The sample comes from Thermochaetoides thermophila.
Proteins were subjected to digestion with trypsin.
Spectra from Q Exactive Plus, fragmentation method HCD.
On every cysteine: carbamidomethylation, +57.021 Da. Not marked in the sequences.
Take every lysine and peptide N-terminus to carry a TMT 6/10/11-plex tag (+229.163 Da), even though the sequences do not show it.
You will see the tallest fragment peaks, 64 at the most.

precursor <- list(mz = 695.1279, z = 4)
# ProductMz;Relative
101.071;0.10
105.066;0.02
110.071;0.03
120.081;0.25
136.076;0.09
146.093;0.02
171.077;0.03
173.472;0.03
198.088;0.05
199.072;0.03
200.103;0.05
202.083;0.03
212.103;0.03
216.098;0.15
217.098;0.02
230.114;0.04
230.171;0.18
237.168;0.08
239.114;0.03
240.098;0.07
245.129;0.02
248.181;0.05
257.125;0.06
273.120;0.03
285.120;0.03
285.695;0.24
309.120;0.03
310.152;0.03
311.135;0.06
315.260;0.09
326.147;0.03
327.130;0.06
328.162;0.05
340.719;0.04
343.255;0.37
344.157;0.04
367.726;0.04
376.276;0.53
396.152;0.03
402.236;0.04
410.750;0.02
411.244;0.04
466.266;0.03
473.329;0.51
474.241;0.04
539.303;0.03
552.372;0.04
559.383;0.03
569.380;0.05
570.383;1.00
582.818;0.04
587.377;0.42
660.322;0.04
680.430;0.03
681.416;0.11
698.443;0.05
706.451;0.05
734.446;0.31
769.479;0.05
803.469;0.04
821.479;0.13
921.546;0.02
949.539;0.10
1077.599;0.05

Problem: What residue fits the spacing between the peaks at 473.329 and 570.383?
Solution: Measured gap 97.054 versus residue mass 97.053: a match to proline (P).

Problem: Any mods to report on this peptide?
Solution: No modifications to list.

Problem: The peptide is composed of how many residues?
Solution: The peptide is 21 residues long.

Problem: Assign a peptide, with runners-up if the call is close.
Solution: {"IPFFSQQSQSANSTQQAQPPK": "90%"}

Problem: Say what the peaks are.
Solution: {"101.071": "immonium Q", "120.081": "immonium F", "198.088": "internal SQ-H2O", "200.103": "internal QA", "202.083": "internal NS", "212.103": "internal TQ-H2O", "216.098": "internal SQ", "230.114": "internal TQ", "230.171": "cleaved tag", "237.168": "y2²⁺", "245.129": "internal PF", "257.125": "internal QQ", "273.120": "internal SAN", "285.695": "y3²⁺", "315.260": "a1", "326.147": "internal SQQ-H2O", "328.162": "internal QQA", "343.255": "b1", "344.157": "internal SQQ", "376.276": "y1", "473.329": "y2", "552.372": "y3-H2O", "559.383": "a3", "570.383": "y3", "587.377": "b3", "680.430": "y4-H2O", "681.416": "y4-NH3", "698.443": "y4", "706.451": "a4", "734.446": "b4", "769.479": "y5", "803.469": "b5-H2O", "821.479": "b5", "921.546": "a6", "949.539": "b6", "1077.599": "b7"}

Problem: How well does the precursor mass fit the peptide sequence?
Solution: That is an error of +9.9 ppm, since the calculated m/z is 695.1210.

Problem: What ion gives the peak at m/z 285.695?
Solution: Ion: y3²⁺. m/z: 285.695. Corresponds to the last 3 residues (PPK), charge 2+.

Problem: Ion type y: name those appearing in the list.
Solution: y1, y2, y3, y4 and y5.

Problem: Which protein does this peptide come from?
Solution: Putative holocytochrome-c1 synthase (CTHT_0020930_2, P9WES7, Chaetomium thermophilum), residues 75 to 95.